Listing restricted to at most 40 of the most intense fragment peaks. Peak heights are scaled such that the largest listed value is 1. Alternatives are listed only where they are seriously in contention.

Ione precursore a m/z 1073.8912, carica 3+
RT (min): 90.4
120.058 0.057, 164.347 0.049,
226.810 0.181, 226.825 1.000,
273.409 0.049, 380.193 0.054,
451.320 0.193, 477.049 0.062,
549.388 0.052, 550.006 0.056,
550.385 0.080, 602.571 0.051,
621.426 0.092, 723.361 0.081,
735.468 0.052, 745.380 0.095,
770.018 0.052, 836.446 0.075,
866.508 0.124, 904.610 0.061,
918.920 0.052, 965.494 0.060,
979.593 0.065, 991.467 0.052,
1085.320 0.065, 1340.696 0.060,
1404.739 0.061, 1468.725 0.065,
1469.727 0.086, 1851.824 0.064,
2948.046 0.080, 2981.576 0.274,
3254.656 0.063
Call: [TMTpro]-GM[Oxidation]DVLEFGGIEPNPAYETLMNAVK[TMTpro] - good
Modifications: a TMTpro tag on the N-terminus, oxidation on M2 and a TMTpro tag on K24
Elemental formula: C131[13C]14H229N29[15N]4O44S2
Calculated mass: 3218.6489 Da
Matched intensity: 31%
Bond coverage: 10 of 23
Order taken from the database: G1-V4, F7-E11, P12-T18
Annotation: 380.193 internal PNPA | 451.320 y1+ | 550.385 y2+ | 621.426 y3+ | 723.361 b4+ | 735.468 y4+ | 836.446 b5+ | 866.508 y5+ | 965.494 b6+ | 979.593 y6+ | 1404.739 b11-CH4SO+ | 1468.725 b11+ | 1469.727 b11+ 13C

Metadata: Protease: trypsin. Source instrument: Orbitrap Fusion Lumos.